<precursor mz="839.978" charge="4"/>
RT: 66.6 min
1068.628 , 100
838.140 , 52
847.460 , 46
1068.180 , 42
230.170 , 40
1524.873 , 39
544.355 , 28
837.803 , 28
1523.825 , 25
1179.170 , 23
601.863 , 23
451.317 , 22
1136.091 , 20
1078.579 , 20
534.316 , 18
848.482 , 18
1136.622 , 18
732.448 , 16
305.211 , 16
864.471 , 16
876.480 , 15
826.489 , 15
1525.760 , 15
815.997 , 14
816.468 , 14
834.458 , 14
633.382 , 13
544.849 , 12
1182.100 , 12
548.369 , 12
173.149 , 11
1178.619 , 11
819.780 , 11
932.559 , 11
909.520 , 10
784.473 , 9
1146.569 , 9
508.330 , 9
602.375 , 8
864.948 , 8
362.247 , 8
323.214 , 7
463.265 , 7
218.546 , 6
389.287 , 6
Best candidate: (+304.21)-GTAVVNGEFK(+304.21)DLSLDDFK(+304.21)GK(+304.21) - good, 90%
Modified residues: a TMTpro tag on the N-terminus, a TMTpro tag on K10, a TMTpro tag on K18 and a TMTpro tag on K20; Chemical formula: C127[13C]28H250N28[15N]8O44; Intensity explained: 28%; Cleavages seen: 8 of 19; Protein: Thioredoxin-dependent peroxide reductase, mitochondrial (PRDX3, P30048); Protein positions: 74-93; Taxon: Homo sapiens; Precursor neutral mass: 3355.883 Da; Stretches of unproven order: G1-A3, G7-D15, F17-K18
Fragment matches:
* 305.211 = intact tag
* 451.317 = y1
* 508.330 = y2
* 534.316 = b3
* 544.355 = y4^2
* 601.863 = y5^2
* 633.382 = b4
* 732.448 = b5
* 837.803 = y14^3
* 838.140 = y14^3 isotope
* 864.471 = y10-H2O^2

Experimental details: The study covers Homo sapiens and Bos taurus. Experimental condition: strain: Expi293; material: cell line tryptic peptides; treatment: Tris quench. The protease used was trypsin. Note that the data were acquired on Orbitrap Ascend with HCD fragmentation.